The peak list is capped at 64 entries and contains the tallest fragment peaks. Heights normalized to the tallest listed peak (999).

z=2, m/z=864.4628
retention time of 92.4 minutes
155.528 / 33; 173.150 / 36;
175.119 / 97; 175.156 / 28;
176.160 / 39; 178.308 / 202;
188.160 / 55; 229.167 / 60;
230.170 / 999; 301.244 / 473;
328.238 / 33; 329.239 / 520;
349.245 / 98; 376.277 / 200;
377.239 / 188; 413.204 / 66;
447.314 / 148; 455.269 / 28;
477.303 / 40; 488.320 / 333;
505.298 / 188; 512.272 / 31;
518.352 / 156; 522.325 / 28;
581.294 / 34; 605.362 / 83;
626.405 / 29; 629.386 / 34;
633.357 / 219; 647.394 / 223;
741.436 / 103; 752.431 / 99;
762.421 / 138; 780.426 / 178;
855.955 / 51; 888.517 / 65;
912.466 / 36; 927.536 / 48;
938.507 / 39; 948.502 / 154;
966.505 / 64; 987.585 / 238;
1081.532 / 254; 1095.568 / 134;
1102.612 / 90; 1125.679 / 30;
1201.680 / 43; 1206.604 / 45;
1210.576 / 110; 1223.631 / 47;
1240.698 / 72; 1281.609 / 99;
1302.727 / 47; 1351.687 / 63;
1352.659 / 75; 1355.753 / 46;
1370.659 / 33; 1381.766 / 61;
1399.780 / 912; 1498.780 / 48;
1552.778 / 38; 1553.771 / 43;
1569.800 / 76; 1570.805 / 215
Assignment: (+229.16)-FQQFWDEAAK(+229.16) - confident, 99%
Chemical formula: C76[13C]8H120N16[15N]2O21 | Theoretical neutral mass: 1726.9085 Da | Mass error: +1.5 ppm | Cleavages seen: 9 of 9 | Neutral mass: 1726.911 Da | Residues the ladder does not order: none
Annotation: y(1) (376.277); y(2) (447.314); y(3) (518.352); y(4) (647.394); y(5) (762.421); y(6) (948.502); y(7) (1095.568); y(8) (1223.631); y(9) (1351.687); b(1) (377.239); b(2) (505.298); b(3) (633.357); b(4) (780.426); b(5) (966.505); b(6) (1081.532); b(7) (1210.576); b(8) (1281.609); b(9) (1352.659); y(4)-H2O (629.386); y(8)-NH3 (1206.604); a(1) (349.245); a(2) (477.303); a(3) (605.362); a(4) (752.431); a(5) (938.507); p-NH3 2+ (855.955); intact tag (230.170)
Likely interfering peptide: (+229.16)-VPTVDVSVVDLTVR [z=2] - y(1) (175.119); y(4) (488.320); b(4) (626.405); b(5) (741.436); y(8) (888.517); b(7) (927.536); y(9) (987.585); y(10) (1102.612); b(9) (1125.679); y(11) (1201.680); b(10) (1240.698); y(12) (1302.727); y(13) (1399.780)

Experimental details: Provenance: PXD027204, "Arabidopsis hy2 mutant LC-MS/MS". In terms of species, the sample is from Arabidopsis thaliana. The sample: strain: Col-4; material: seedlings; genotype: wild type; medium: half-strength Murashige and Skoog, 1% sucrose, agar; fraction: 5. The digesting enzyme was trypsin. The mass spectrometer used was Orbitrap Fusion Lumos, with HCD as the fragmentation method.